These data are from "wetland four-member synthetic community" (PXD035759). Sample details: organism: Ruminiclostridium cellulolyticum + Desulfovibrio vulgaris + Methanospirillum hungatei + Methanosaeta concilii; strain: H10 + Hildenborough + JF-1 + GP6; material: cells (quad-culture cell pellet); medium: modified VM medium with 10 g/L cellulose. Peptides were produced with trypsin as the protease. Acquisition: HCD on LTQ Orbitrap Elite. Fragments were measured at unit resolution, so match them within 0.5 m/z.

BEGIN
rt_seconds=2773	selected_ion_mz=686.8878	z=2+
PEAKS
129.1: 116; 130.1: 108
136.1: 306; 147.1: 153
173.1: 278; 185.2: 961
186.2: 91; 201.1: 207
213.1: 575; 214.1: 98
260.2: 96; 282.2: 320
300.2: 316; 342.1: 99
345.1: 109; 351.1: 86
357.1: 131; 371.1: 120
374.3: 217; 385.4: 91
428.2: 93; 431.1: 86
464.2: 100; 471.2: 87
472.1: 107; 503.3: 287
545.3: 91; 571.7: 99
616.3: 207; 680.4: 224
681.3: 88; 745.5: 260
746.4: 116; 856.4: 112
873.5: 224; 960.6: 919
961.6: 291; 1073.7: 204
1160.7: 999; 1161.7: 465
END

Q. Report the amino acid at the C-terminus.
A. Lysine, written K.

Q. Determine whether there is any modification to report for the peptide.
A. No, there is none to report.

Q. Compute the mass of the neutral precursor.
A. The calculation (m/z − 1.00728) × 2 returns 1371.761 Da.

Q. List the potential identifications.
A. VLSLSQEIENLK [near certain, 99%]

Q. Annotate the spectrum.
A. 1160.7 = y(10)+ | 185.2 = a(2)+ | 960.6 = y(8)+ | 213.1 = b(2)+ | 1161.7 = y(10)+ 13C | 282.2 = b(3)-H2O+ | 300.2 = b(3)+ | 961.6 = y(8)+ 13C | 503.3 = y(4)+ | 745.5 = y(6)+ | 873.5 = y(7)+ | 374.3 = y(3)+ | 616.3 = y(5)+ | 1073.7 = y(9)+ | 147.1 = y(1)+ | 746.4 = y(6)+ 13C | 129.1 = y(1)-H2O+ | 856.4 = y(7)-NH3+ | 260.2 = y(2)+ | 385.4 = a(4)+

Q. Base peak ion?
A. The signal at m/z 1160.7 is annotated y(10)+: the last 10 residues (SLSQEIENLK), charge 1+.

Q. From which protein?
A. adenosylhomocysteine nucleosidase (Ccel_1358, B8I1B4, Ruminiclostridium cellulolyticum), residues 180 to 191.

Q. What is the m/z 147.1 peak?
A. m/z 147.1 is assigned as y(1)+, that is, the last residue (K), charge 1+.